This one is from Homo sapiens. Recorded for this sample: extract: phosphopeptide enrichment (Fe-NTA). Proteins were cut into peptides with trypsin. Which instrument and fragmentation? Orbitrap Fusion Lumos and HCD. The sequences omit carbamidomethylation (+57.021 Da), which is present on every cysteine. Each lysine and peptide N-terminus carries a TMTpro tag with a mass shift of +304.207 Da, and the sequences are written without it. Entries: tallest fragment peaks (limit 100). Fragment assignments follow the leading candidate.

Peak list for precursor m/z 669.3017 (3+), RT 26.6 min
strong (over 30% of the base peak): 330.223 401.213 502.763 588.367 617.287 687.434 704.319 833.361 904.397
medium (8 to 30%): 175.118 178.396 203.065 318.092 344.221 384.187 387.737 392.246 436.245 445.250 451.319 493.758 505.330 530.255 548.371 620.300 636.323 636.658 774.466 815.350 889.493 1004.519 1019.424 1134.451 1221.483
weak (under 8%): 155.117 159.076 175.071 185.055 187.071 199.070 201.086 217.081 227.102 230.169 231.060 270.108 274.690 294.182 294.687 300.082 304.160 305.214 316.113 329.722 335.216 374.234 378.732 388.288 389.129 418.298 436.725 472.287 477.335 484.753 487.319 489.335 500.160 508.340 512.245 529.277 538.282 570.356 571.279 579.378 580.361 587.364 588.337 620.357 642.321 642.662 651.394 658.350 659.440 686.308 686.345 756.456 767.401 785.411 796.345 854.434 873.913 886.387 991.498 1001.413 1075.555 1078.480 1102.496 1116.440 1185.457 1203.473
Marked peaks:
y1 175.118
y2 304.160
y3 401.213
y4 530.255
y5 617.287
y6 704.319
y7 833.361
y8 904.397
y9 1019.424
y10 1134.451
y11 1221.483
b1 392.246
b2 505.330
b3 686.345
b4 785.411
b7 1102.496
y3-NH3 384.187
y4-H2O 512.245
y6-H2O 686.308
y7-H2O 815.350
y8-H2O 886.387
y9-H2O 1001.413
y10-H2O 1116.440
y11-H2O 1203.473
b2-H2O 487.319
b3-H3PO4 588.367
b4-H3PO4 687.434
b4-H2O 767.401
b5-H3PO4 774.466
b5-H2O 854.434
b6-H3PO4 889.493
b7-H3PO4 1004.519
b8-H3PO4 1075.555
a2 477.335
a3 658.350
int(DA-CO) 159.076
int(SS) 175.071
int(SD-H2O) 185.055
int(DA) 187.071
int(ES-H2O) 199.070
int(AE) 201.086
int(SD) 203.065
int(ES) 217.081
int(EP) 227.102
int(DD) 231.060
int(SDD-H2O) 300.082
int(DAE) 316.113
int(SDD) 318.092
int(SDDA) 389.129
tag ion 305.214
What it could be:
1) SLT[+79.9663]VSDDAESSEPER (0.95)
Molecular formula: C72[13C]7H130N19[15N]2O37P; Precursor error: -0.8 ppm; Cleavages seen: 14 of 14; Source protein: Biorientation of chromosomes in cell division protein 1-like 1 (BOD1L1, Q8NFC6); Protein's organism: Homo sapiens; Order not fixed by the main ion series: none